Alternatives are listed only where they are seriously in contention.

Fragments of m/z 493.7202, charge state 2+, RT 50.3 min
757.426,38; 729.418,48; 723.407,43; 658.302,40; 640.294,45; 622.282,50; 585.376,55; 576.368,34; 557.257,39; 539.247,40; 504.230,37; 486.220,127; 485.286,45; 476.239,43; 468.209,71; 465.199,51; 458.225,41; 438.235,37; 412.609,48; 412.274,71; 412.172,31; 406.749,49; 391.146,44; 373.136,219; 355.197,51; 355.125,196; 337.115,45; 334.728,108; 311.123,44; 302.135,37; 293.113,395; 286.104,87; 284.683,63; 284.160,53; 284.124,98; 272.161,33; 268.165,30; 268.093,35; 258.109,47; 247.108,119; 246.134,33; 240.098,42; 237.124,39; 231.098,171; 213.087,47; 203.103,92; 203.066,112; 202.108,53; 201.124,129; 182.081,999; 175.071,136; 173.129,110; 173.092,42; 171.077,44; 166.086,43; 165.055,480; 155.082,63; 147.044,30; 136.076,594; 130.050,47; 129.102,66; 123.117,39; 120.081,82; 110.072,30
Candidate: DSTSIATEY
Confidence: confident
Modifications: none; Molecular formula: C41H63N9O19; Theoretical neutral mass: 985.4240 Da; Error: +1.8 ppm; Intensity explained: 61%; Bond coverage: 6 of 8; Organism: Homo sapiens; Order not fixed by the main ion series: D1-S2, T3-S4
Fragment annotation:
- imm. Y, 136.076
- internal-AT-18, 155.082
- internal-AT, 173.092
- internal-SI-28, 173.129
- a2, 175.071
- y1, 182.081
- internal-SI, 201.124
- b2, 203.066
- internal-TE-28, 203.103
- internal-TE-18, 213.087
- internal-TE, 231.098
- internal-SIA, 272.161
- internal-ATE-18, 284.124
- b3-18, 286.104
- y2-18, 293.113
- internal-ATE, 302.135
- y2, 311.123
- b4-18, 373.136
- b4, 391.146
- y3, 412.172
- y4-18, 465.199
- a5, 476.239
- b5-18, 486.220
- b5, 504.230
- b6-18, 557.257
- b7-18, 658.302

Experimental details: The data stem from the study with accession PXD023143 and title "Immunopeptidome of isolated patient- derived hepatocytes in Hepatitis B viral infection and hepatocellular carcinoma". The sample material stems from Homo sapiens. Sample conditions: extract: HLA-I bound peptides (immunoprecipitation). The workflow contained no protease digestion step. Tandem mass spectra were obtained on Orbitrap Fusion Lumos by means of HCD fragmentation.